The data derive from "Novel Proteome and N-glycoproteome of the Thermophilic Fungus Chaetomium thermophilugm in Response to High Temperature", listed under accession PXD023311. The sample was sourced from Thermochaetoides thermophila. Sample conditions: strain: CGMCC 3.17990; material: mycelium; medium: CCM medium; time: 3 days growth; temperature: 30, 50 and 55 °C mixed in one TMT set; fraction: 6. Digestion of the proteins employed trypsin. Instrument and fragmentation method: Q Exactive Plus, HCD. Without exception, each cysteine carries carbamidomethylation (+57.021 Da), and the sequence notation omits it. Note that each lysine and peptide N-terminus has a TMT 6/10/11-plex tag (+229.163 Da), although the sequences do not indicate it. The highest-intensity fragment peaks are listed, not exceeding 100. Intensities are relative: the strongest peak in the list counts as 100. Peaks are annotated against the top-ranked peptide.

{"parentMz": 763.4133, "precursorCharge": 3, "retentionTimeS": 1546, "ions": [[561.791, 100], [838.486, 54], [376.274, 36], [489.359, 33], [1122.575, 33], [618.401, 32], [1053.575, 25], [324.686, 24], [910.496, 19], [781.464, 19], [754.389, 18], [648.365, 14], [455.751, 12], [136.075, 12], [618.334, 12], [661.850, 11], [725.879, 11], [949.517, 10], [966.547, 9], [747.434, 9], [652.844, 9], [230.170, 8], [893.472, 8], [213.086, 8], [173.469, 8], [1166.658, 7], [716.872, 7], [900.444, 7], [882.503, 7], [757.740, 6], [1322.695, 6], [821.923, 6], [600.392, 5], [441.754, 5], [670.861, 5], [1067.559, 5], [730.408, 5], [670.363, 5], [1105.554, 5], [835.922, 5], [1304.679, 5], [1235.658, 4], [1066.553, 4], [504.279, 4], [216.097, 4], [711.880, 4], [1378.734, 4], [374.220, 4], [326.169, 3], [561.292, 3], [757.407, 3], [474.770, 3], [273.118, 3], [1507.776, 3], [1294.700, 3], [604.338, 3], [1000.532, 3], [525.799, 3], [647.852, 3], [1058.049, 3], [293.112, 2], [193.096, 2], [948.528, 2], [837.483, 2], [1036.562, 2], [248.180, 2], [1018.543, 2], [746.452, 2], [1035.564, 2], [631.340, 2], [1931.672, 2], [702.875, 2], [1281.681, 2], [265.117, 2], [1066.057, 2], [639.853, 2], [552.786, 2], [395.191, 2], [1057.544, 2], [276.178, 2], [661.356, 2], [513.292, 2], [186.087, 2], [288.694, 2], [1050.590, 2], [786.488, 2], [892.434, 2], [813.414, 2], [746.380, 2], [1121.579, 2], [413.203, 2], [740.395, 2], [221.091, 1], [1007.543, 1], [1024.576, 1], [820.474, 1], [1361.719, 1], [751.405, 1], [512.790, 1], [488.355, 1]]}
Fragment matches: b7^2 561.791 | y5 838.486 | y1 376.274 | y2 489.359 | b7 1122.575 | y3 618.401 | y7 1053.575 | b3^2 324.686 | b5 910.496 | y4 781.464 | b11^2 754.389 | b3 648.365 | b5^2 455.751 | Y immonium 136.075 | b8^2 618.334 | b9^2 661.850 | b10^2 725.879 | y6-NH3 949.517 | y6 966.547 | b4 747.434 | b9-H2O^2 652.844 | intact tag 230.170 | b5-NH3 893.472 | int. PD 213.086 | y8 1166.658 | b10-H2O^2 716.872 | b13^2 900.444 | a5 882.503 | parent-NH3^3 757.740 | b9 1322.695 | y3-H2O 600.392 | b4-NH3 730.408 | b7-NH3 1105.554 | b12^2 835.922 | b9-H2O 1304.679 | b8 1235.658 | b6^2 504.279 | int. SQ 216.097 | y10 1378.734 | b4^2 374.220 | int. PDI 326.169 | parent-H2O^3 757.407 | y6-H2O^2 474.770 | int. SQG 273.118 | b11 1507.776 | a9 1294.700 | int. YE 293.112 | int. GY-CO 193.096 | y6-H2O 948.528 | y7-H2O iso1 1036.562 | y7-H2O 1035.564 | b3-NH3 631.340 | y9 1281.681 | int. YE-CO 265.117 | b7-H2O^2 552.786 | int. QG 186.087 | int. PDIS 413.203 | int. GY 221.091 | b6 1007.543 | y5-H2O 820.474 | y10-NH3 1361.719
Proposed peptides:
  RFDVYPDISQGYELK: high
Theoretical neutral mass: 2287.2254 Da
Precursor error: -3.2 ppm
Bond coverage: 12 of 14
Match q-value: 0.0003